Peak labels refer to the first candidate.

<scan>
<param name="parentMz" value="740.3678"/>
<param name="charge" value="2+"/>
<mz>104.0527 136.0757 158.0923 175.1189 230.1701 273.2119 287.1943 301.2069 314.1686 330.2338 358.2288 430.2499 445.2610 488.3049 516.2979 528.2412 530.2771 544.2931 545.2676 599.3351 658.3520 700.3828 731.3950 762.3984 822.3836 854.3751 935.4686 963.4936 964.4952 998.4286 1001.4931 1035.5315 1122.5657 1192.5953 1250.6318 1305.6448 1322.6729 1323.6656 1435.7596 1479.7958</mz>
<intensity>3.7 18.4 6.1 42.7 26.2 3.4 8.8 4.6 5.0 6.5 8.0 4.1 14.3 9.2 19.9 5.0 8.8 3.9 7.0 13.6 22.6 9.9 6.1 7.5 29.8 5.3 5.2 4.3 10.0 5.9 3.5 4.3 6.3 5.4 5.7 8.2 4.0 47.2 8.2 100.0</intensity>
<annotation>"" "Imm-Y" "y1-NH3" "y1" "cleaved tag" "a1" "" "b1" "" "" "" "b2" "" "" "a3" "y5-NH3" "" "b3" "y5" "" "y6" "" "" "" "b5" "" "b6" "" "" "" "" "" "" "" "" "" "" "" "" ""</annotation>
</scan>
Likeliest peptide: (tmt)-AENYDIPSADR, 99%
Elemental formula: C60[13C]4H99N16[15N]O23 | Calculated mass: 1478.7204 Da | Mass error: +0.4 ppm | Intensity explained: 38% | Bonds covered: 6 of 10 | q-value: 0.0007 | From protein: Ubiquitin-like modifier-activating enzyme 1 (UBA1, P22314) | Location: 870-880 | Observed mass: 1478.721 Da

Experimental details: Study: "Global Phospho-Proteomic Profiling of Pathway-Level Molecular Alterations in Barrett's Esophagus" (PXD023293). The material is from Homo sapiens. Sample details: material: esophageal biopsy; multiplexed: Barrett's esophagus, paired adjacent normal and non-Barrett's control biopsies. The proteins were cleaved with trypsin. Mass spectrometer: Q Exactive HF-X. The peak lists were processed by MaxQuant, which moves fragments of known charge to their 1+ m/z.